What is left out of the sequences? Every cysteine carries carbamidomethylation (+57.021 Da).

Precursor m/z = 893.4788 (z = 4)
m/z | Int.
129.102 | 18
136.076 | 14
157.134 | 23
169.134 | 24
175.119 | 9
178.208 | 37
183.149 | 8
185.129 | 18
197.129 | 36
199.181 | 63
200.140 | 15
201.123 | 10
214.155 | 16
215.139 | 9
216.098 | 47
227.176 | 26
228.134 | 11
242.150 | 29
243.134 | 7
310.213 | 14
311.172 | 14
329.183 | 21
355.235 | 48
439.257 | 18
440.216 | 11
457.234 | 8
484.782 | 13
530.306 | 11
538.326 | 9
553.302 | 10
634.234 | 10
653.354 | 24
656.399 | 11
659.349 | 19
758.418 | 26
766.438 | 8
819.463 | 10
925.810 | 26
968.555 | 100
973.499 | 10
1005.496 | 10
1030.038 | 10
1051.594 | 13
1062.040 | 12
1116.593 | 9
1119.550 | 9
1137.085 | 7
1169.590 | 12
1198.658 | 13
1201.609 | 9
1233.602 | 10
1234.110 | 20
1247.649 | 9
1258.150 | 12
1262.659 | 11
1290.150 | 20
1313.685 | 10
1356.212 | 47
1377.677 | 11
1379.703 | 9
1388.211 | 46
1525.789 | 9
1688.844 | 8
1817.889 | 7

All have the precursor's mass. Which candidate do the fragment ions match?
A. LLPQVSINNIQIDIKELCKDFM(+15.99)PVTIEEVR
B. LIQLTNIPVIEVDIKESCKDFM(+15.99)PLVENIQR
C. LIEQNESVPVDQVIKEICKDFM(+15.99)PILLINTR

LIQLTNIPVIEVDIKESCKDFM(+15.99)PLVENIQR, labeled B.

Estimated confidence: firm
Explained peaks: 175.119 is y1, 530.306 is y4, 659.349 is y5, 758.418 is y6, 968.555 is y8, 484.782 is y8^2, 1262.659 is y10, 1377.677 is y11, 1005.496 is y16^2, 1062.040 is y17^2, 1119.550 is y18^2, 1233.602 is y20^2, 1290.150 is y21^2, 1388.211 is y23^2, 925.810 is y23^3, 227.176 is b2, 355.235 is b3, 1051.594 is y9-CH4SO, 1198.658 is y10-CH4SO, 1313.685 is y11-CH4SO, 1688.844 is y14-CH4SO, 1817.889 is y15-CH4SO, 973.499 is y16-CH4SO^2, 1030.038 is y17-CH4SO^2, 1201.609 is y20-CH4SO^2, 1258.150 is y21-CH4SO^2, 1356.212 is y23-CH4SO^2, 1379.703 is y23-NH3^2, 199.181 is a2, 169.134 is internal PV-CO, 197.129 is internal PV, 200.140 is internal NI-CO, 214.155 is internal IQ-CO, 215.139 is internal LT, 216.098 is internal TN, 228.134 is internal NI, 242.150 is internal IQ, 243.134 is internal IE, 310.213 is internal IPV, 311.172 is internal LTN-H2O, 329.183 is internal LTN, 439.257 is internal PVIE, 457.234 is internal IEVD, 538.326 is internal PVIEV, 553.302 is internal PLVEN, 653.354 is internal PVIEVD, 1234.110 is y20^2 iso1